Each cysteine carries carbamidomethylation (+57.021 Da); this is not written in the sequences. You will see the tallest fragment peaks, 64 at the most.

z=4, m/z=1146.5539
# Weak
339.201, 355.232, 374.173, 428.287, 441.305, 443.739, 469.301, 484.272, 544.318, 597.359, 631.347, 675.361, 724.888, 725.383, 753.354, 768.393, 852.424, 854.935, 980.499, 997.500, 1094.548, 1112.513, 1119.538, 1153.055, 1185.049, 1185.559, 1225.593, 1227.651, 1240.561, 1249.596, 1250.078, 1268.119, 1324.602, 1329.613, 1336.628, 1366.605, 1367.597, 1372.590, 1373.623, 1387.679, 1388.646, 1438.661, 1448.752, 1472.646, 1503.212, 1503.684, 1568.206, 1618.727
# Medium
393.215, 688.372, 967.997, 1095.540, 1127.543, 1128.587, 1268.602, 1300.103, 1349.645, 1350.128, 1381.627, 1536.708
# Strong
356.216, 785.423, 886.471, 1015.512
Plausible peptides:
* IELLQGPNNNKQVMELYTEDGM[+15.9949]DRPFFCVIETPGSGNVVR (firm, 99%)
Chemical formula: C198H312N54O65S3 | Calculated monoisotopic mass: 4582.1931 Da | Precursor mass error: -1.4 ppm | Share of listed intensity explained: 69% | Bonds covered: 20 of 39 | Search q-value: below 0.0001 | Source protein: Uncharacterized protein (PTTT1_LOCUS37588, A0A8J9X4X0) | Residues: 182-221 | Organism: Phaeodactylum tricornutum | Stretches of unproven order: I1-L3, G6-Q12, M14-E15, T18-E19, G21-D23, R24-F27, G36-R40
Identified fragments:
785.423  y8
356.216  b3
886.471  y9
1015.512  y10
1128.587  y11
393.215  y8^2+
1095.540  y20-64^2+
967.997  y17^2+
1381.627  y24^2+
1300.103  y23^2+
1127.543  y20^2+
688.372  y7
1185.559  b21-17^2+
469.301  b4
597.359  b5
355.232  LLQ internal
1329.613  y35^3+
725.383  b13^2+ M+1
443.739  y9^2+
441.305  a4
854.935  b15^2+
1185.049  y21^2+
1227.651  y12
1568.206  y27^2+
1153.055  y21-64^2+
675.361  b12^2+
631.347  y6
997.500  y10-18
768.393  y8-17
544.318  y5
484.272  ELLQ internal
724.888  b13^2+
374.173  MEL internal
1240.561  y22-18^2+
1387.679  y13

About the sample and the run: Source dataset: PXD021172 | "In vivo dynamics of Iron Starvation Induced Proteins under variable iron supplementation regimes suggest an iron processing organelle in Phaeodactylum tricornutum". The sample under study is from Phaeodactylum tricornutum. The sample: material: cells. The digestion used trypsin. Acquisition instrument: Q Exactive Plus.